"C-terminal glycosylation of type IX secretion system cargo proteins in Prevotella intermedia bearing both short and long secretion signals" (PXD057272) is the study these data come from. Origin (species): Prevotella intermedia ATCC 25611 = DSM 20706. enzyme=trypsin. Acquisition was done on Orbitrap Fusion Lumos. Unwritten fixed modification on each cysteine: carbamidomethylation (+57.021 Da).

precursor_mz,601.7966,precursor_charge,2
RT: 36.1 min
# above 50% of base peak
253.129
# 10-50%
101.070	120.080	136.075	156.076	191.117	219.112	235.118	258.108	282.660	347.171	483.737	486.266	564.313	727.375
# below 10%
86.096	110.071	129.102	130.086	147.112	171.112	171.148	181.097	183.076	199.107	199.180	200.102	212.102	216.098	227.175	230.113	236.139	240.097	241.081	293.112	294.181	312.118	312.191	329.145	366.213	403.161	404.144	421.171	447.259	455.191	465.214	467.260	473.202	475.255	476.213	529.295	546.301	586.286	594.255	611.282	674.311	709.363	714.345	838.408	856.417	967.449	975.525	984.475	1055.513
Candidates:
#1 FAQEYPTLPH - 99%
Modified residues: none
Chemical formula: C57H79N13O16
Calculated monoisotopic mass: 1201.5768 Da
Mass error: +1.6 ppm
Matched intensity: 86%
Cleavages seen: 9 of 9
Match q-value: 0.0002
Measured neutral mass: 1201.579 Da
Peptide ends: one end was not made by the enzyme
Residues the ladder does not order: none
Ions assigned:
ion	m/z
imm L/I	86.096
imm Q	101.070
imm H	110.071
imm F	120.080
imm Y	136.075
y1	156.076
int(PT-CO)	171.112
int(PT-H2O)	181.097
a2	191.117
int(PT)	199.107
int(AQ)	200.102
b2	219.112
int(QE-CO)	230.113
y2-H2O	235.118
int(QE-H2O)	240.097
y2	253.129
int(QE)	258.108
y5^2+	282.660
int(EY)	293.112
int(PTL-H2O)	294.181
int(PTL)	312.191
int(AQE)	329.145
b3	347.171
y3	366.213
int(QEY-H2O)	403.161
int(QEY)	421.171
y4	467.260
int(YPTL)	475.255
b4	476.213
y8-H2O^2+	483.737
y5-H2O	546.301
y5	564.313
y6-H2O	709.363
y6	727.375
y7-H2O	838.408
y7	856.417
y8-NH3	967.449
y8	984.475
y9	1055.513